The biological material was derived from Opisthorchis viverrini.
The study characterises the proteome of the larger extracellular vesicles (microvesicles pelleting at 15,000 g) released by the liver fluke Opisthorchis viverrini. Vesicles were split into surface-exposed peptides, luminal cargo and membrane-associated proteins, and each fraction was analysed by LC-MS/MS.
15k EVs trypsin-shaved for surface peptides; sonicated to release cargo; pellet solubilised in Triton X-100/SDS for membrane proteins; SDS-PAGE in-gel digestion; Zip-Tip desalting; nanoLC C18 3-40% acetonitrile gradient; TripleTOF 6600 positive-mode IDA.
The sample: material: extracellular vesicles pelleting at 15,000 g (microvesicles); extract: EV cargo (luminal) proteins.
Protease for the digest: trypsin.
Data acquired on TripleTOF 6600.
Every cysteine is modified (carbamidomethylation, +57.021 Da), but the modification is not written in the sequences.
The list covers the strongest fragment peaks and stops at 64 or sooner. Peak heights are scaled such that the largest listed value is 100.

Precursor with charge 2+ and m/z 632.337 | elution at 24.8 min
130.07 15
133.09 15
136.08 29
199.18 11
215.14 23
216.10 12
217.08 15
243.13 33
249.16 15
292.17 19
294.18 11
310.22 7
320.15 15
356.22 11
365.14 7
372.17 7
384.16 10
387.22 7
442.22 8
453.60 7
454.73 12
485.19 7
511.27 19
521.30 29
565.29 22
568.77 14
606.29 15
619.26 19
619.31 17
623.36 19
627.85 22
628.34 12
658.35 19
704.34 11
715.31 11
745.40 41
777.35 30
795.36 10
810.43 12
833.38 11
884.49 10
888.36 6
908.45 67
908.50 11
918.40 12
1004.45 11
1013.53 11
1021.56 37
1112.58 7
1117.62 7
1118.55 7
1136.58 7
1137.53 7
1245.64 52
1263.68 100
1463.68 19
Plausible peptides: {"ELIYSHFNIK": "very strong, 98%"}
Elemental formula: C60H90N14O16
Calculated mass: 1262.6659 Da
Bonds covered: 6 of 9
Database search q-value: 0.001
Stretches of unproven order: E1-L2, F7-N8, I9-K10
Assigned peaks:
130.07 15 ?
133.09 15 ?
136.08 29 immonium Y
199.18 11 ?
215.14 23 a2
216.10 12 ?
217.08 15 ?
243.13 33 b2
249.16 15 ?
292.17 19 ?
294.18 11 ?
310.22 7 ?
320.15 15 ?
356.22 11 b3
365.14 7 ?
372.17 7 ?
384.16 10 ?
387.22 7 ?
442.22 8 ?
453.60 7 ?
454.73 12 y7++
485.19 7 ?
511.27 19 y8++
521.30 29 y4
565.29 22 ?
568.77 14 ?
606.29 15 b5
619.26 19 ?
619.31 17 ?
623.36 19 ?
627.85 22 ?
628.34 12 ?
658.35 19 y5
704.34 11 ?
715.31 11 ?
745.40 41 y6
777.35 30 ?
795.36 10 ?
810.43 12 ?
833.38 11 ?
884.49 10 ?
888.36 6 ?
908.45 67 y7
908.50 11 ?
918.40 12 ?
1004.45 11 b8
1013.53 11 ?
1021.56 37 y8
1112.58 7 ?
1117.62 7 y9-NH3
1118.55 7 ?
1136.58 7 ?
1137.53 7 ?
1245.64 52 ?
1263.68 100 ?
1463.68 19 ?